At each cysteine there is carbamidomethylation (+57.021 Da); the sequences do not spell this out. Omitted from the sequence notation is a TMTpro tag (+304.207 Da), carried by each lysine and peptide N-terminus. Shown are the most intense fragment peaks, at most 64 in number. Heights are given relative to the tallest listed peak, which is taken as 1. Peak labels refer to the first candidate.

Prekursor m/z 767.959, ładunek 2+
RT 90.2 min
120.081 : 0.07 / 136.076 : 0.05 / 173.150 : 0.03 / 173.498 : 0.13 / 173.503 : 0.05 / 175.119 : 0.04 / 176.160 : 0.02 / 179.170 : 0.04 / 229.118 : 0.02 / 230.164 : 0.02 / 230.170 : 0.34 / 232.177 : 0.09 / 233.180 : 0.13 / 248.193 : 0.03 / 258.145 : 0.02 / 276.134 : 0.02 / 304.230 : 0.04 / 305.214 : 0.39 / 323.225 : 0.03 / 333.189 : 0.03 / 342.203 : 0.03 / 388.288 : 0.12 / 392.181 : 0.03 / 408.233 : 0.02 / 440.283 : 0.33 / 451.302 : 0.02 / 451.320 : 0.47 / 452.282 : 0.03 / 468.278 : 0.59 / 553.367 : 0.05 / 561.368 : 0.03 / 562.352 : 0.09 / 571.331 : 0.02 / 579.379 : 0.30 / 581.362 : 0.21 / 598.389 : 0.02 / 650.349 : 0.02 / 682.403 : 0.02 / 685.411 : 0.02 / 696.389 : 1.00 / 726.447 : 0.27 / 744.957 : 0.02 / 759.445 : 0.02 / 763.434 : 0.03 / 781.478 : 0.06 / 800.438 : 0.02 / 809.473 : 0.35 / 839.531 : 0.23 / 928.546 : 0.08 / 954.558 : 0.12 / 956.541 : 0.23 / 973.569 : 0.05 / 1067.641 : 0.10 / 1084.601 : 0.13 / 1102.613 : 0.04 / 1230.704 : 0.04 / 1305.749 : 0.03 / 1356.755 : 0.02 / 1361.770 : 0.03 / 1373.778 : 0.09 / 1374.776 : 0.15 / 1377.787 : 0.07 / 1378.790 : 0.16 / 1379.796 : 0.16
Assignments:
451.320: y1
579.379: y2
726.447: y3
839.531: y4
954.558: y5
1067.641: y6
468.278: b1
581.362: b2
696.389: b3
809.473: b4
956.541: b5
1084.601: b6
561.368: y2-H2O
562.352: y2-NH3
440.283: a1
553.367: a2
781.478: a4
928.546: a5
759.445: p-NH3(2+)
229.118: internal-LD
276.134: internal-FQ
342.203: internal-LDL
120.081: Imm-F
136.076: Imm-Y
305.214: whole tag
Candidate peptides:
* YLDLFQK	0.99
Theoretical neutral mass: 1533.9052 Da
Intensity explained: 70%
Backbone bonds with an ion: 6 of 6
Protein: Exostosin-like 2 (Extl2, F7F8T0)
Residues: 223-229
Organism: Rattus norvegicus
Residues the ladder does not order: none

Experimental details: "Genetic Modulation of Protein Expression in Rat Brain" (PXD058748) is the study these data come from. Sample: Rattus norvegicus. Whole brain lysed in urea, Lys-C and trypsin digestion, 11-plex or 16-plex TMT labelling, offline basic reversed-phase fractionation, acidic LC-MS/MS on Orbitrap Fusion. Sample conditions: material: whole brain. Protein digestion was performed with trypsin. Which instrument and fragmentation? Orbitrap Fusion and HCD.